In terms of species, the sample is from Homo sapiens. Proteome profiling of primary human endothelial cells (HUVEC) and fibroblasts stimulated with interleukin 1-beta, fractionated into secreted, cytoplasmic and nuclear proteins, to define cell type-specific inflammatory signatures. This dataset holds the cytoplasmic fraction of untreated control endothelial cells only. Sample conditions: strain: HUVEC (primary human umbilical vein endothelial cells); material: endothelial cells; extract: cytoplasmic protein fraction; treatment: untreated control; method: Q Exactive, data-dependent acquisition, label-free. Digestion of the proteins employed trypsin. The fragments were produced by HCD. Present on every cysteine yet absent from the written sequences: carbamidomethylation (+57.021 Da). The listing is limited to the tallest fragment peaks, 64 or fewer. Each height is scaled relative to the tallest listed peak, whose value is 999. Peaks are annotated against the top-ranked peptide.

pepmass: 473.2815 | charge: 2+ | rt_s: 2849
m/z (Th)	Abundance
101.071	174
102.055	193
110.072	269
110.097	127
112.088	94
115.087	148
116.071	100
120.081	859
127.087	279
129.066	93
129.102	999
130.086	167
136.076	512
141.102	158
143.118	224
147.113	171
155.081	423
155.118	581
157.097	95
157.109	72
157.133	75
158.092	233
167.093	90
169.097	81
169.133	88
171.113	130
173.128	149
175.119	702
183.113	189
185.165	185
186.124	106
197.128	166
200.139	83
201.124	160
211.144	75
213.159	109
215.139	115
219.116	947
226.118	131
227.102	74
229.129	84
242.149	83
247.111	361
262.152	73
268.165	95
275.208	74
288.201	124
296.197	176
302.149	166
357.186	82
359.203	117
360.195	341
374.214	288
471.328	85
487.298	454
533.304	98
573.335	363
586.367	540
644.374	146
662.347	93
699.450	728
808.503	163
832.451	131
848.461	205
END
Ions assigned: a2 at 219.116; y7 at 699.450; y1 at 175.119; y6 at 586.367; y5 at 487.298; b2 at 247.111; b3 at 360.195; y4 at 374.214; y1-NH3 at 158.092; b2-CH4SO at 183.113; b3-CH4SO at 296.197; R-NH3 immonium at 112.088; y2-NH3 at 229.129; LGA internal at 242.149; y4-NH3 at 357.186; y1-H2O at 157.109
What it could be: {"M(+15.99)VLVLGAAR": "very high, 99%"}
Mods: oxidation on M1; Elemental formula: C41H76N12O11S; Theoretical neutral mass: 944.5477 Da; Precursor error: +0.8 ppm; Intensity explained: 37%; From protein: Mixed lineage kinase domain-like protein (MLKL, Q8NB16); Residues whose order the peaks leave open: M1-V2, G6-A8